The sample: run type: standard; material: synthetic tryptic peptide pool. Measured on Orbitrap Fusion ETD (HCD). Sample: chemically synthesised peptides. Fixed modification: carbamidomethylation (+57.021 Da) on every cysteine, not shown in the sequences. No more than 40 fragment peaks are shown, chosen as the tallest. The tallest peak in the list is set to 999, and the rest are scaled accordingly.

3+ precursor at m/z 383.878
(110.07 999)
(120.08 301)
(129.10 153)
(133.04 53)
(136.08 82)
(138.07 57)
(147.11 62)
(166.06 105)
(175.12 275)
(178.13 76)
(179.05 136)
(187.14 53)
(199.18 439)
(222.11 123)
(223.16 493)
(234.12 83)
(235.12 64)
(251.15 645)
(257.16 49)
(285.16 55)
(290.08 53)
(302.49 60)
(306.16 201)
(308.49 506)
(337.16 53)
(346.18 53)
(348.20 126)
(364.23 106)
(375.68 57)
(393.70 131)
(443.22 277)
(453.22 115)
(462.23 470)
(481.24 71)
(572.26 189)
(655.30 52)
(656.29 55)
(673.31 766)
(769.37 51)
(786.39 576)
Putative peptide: LIHLTEHMR 99%
Calculated monoisotopic mass: 1148.6124 Da
Backbone bonds with an ion: 8 of 8
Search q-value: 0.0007
Measured neutral mass: 1148.612 Da
Residues whose order the peaks leave open: none
Peak identities:
175.12	y1
306.16	y2
443.22	y3
222.11	y3(2+)
572.26	y4
673.31	y5
337.16	y5(2+)
786.39	y6
393.70	y6(2+)
462.23	y7(2+)
308.49	y7(3+)
346.18	y8(3+)
364.23	b3
655.30	y5-18
656.29	y5-17
769.37	y6-17
453.22	y7-18(2+)
199.18	a2
223.16	internal IH-28
251.15	internal IH
481.24	internal HLTE
110.07	Imm-H